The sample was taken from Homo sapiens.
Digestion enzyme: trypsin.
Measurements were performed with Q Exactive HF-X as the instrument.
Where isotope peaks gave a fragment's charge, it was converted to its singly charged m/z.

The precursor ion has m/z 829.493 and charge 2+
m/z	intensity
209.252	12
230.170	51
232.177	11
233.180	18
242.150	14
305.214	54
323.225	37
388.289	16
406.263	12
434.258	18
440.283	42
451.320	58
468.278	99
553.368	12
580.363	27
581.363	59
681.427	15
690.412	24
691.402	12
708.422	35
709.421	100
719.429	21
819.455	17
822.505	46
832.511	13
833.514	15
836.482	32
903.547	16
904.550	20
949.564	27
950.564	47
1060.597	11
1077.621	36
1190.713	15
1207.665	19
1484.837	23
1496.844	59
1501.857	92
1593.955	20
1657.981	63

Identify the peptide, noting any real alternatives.
[TMTpro]-YLQLQQEK[TMTpro]
Confidence: near certain
Next best: none

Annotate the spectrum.
242.150 (int(LQ)) | 305.214 (whole tag) | 440.283 (a1) | 451.320 (y1) | 468.278 (b1) | 553.368 (a2) | 580.363 (y2) | 581.363 (b2) | 681.427 (a3) | 690.412 (y3-H2O) | 708.422 (y3) | 709.421 (b3) | 819.455 (y4-NH3) | 822.505 (b4) | 836.482 (y4) | 949.564 (y5) | 950.564 (b5) | 1077.621 (y6) | 1190.713 (y7) | 1207.665 (b7) | 1657.981 (precursor)

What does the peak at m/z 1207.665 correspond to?
The peak at m/z 1207.665 is assigned to b7, which represents the first 7 residues (YLQLQQE), charge 1+.

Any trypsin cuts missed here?
Count: 0.

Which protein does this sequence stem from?
Golgi integral membrane protein 4 (GOLIM4, O00461), residues 157 to 164.

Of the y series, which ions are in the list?
y1, y2, y3, y4, y5, y6 and y7.